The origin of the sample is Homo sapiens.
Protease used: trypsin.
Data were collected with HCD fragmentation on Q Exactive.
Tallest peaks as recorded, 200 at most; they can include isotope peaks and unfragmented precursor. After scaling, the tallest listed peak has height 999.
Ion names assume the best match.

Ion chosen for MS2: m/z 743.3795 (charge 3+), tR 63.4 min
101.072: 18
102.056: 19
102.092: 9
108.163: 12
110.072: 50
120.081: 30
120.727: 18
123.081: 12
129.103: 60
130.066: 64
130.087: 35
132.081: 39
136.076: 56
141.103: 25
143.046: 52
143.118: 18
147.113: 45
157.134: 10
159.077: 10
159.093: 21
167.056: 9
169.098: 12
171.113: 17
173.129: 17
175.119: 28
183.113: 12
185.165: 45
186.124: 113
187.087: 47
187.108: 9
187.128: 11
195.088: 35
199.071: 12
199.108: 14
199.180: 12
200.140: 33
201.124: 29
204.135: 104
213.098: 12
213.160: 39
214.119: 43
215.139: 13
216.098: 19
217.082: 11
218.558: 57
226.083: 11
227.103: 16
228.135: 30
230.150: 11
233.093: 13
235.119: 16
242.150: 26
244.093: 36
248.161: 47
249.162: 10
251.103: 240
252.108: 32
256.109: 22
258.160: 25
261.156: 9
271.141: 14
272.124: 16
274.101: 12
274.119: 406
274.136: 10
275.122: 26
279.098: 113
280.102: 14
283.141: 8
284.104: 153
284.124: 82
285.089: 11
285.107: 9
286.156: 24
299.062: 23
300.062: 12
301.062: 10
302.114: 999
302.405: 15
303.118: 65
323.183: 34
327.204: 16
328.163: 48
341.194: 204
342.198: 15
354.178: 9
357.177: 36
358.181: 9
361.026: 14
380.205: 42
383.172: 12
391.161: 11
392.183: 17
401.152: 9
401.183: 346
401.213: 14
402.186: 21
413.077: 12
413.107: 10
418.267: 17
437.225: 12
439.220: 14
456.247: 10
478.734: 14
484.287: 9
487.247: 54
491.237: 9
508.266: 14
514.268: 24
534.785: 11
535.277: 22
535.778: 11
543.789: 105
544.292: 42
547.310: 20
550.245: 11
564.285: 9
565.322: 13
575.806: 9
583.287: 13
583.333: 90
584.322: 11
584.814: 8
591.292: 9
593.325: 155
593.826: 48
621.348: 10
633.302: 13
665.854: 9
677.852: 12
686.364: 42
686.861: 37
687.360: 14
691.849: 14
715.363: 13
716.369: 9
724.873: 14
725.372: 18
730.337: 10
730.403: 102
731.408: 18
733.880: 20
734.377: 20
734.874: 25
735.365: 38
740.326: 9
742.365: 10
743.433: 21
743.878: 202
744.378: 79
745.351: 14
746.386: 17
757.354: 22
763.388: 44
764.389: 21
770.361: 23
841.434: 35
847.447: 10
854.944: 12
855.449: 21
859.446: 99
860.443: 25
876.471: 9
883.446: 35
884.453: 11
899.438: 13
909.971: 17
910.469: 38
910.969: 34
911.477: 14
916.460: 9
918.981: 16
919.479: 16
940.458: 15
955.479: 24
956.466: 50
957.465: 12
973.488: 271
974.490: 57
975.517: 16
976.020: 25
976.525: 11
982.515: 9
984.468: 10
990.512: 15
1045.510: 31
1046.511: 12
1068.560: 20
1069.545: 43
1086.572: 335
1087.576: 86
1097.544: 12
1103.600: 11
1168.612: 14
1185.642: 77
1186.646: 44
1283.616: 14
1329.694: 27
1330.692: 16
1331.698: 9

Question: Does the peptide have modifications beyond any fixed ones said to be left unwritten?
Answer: Yes. To be listed: a diglycine remnant of ubiquitin on K5.

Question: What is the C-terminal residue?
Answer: It is lysine (K).

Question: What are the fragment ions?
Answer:
147.11,y1 +K
248.16,y2 +T
418.27,y4 +GI
547.31,y5 +E
763.39,y7 +SE
876.47,y8 +I
990.51,y9 +N
1103.60,y10 +L
1329.69,y12 +PE
733.88,y13^2 +H
854.94,y14^2 +K[GG]
918.98,y15^2 +Q
975.52,y16^2 +I
279.10,b2 +DY
392.18,b3 +I
899.44,b6 +QK[GG]H
129.10,y1-18
130.09,y1-17
230.15,y2-18
201.12,y4-17^2
859.45,y8-17
973.49,y9-17
487.25,y9-17^2
1086.57,y10-17
543.79,y10-17^2
725.37,y13-17^2
909.97,y15-18^2
910.47,y15-17^2
745.35,b5-17
251.10,a2
357.18,ELN internal
484.29,IQK[GG] internal
508.27,QK[GG]H internal
621.35,IQK[GG]H internal
101.07,Q immonium
102.06,E immonium
110.07,H immonium
136.08,Y immonium
249.16,y2+i
252.11,a2+i
280.10,b2+i
358.18,ELN internal+i
544.29,y10-17^2+i
734.38,y13^2+i
734.87,y13^2+2i
764.39,y7+i
855.45,y14^2+i
860.44,y8-17+i
910.97,y15-17^2+i
911.48,y15-17^2+2i
919.48,y15^2+i
974.49,y9-17+i
976.02,y16^2+i
976.53,y16^2+2i
1087.58,y10-17+i
1330.69,y12+i
1331.70,y12+2i

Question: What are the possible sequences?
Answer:
1. DYIQK[GG]HPELNISEEGITK: 99%

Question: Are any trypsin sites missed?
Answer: None were missed.